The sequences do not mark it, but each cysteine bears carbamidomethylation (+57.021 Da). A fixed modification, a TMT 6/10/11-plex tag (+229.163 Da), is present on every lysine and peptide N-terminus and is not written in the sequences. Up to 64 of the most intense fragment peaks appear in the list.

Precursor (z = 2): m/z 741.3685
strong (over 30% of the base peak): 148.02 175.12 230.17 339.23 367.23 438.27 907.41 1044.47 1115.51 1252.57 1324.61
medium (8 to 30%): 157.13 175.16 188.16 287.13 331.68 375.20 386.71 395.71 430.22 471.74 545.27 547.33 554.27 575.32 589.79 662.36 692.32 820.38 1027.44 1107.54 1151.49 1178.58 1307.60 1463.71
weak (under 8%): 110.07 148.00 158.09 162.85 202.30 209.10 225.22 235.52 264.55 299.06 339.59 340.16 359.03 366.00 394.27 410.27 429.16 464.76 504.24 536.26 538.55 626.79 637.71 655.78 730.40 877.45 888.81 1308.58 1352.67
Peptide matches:
#1 HAHSQSTEAER: 0.99
Calculated mass: 1480.7222 Da
Precursor error: +0.2 ppm
Intensity explained: 63%
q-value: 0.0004
Precursor neutral mass: 1480.722 Da
Residues the ladder does not order: none
What each peak is: 110.07: imm(H); 158.09: y1-NH3; 175.12: y1; 209.10: AH internal; 230.17: cleaved tag; 287.13: y2-NH3; 339.23: a1; 367.23: b1; 375.20: y3; 386.71: b5-H2O^2; 395.71: b5^2; 410.27: a2; 430.22: b6-H2O^2; 438.27: b2; 504.24: y4; 545.27: b8-H2O^2; 547.33: a3; 554.27: b8^2; 575.32: b3; 589.79: b9^2; 662.36: b4; 692.32: y6; 820.38: y7; 877.45: b6; 907.41: y8; 1027.44: y9-NH3; 1044.47: y9; 1107.54: b8; 1115.51: y10; 1178.58: b9

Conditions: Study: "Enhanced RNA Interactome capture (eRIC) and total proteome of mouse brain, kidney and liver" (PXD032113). Sample source (organism): Mus musculus. Sample conditions: strain: C57BL/6J; genotype: wild type. Cleavage enzyme: trypsin. Measurements were performed with Orbitrap Fusion Lumos as the instrument.